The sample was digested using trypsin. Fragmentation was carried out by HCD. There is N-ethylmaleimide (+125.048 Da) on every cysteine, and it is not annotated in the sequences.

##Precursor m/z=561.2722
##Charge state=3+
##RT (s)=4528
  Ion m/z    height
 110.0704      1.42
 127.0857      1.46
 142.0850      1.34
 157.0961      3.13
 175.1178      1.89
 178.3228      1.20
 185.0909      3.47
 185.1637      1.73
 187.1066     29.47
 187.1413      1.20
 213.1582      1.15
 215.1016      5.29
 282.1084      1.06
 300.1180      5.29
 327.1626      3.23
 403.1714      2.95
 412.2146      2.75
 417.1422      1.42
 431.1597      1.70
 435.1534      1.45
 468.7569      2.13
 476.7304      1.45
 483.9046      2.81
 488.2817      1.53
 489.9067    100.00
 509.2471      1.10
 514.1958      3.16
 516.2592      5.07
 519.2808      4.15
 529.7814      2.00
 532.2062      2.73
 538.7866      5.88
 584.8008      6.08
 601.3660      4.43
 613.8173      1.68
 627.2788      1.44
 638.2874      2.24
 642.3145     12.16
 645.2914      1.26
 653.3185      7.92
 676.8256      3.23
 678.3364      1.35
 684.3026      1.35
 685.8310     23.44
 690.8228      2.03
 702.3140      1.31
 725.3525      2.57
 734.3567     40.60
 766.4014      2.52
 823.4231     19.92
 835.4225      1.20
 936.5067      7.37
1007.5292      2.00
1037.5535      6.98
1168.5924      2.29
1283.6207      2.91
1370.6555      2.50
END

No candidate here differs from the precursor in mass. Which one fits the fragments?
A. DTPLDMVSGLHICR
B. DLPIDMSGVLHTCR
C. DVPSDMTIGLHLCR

Candidate C: DVPSDMTIGLHLCR. Matched b and y ions stand at 8 for A, 2 for B and 20 for C.

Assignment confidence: very high, 99%
Fragment assignments:
489.9067	y12^3+
734.3567	y12^2+
187.1066	a2
685.8310	y11^2+
823.4231	y6
642.3145	y10^2+
653.3185	y4
936.5067	y7
1037.5535	y8
584.8008	y9^2+
300.1180	int PSD
215.1016	b2
516.2592	y3
519.2808	y8^2+
185.0909	int PS
676.8256	y11-H2O^2+
327.1626	y4^2+
157.0961	int PS-CO
403.1714	y2
1283.6207	y10
412.2146	y6^2+
532.2062	int PSDMT
725.3525	y12-H2O^2+
766.4014	y5
1370.6555	y11
1168.5924	y9
468.7569	y7^2+
175.1178	y1
431.1597	int PSDM
435.1534	int SDMT
110.0704	H immonium
645.2914	int PSDMTI
282.1084	int PSD-H2O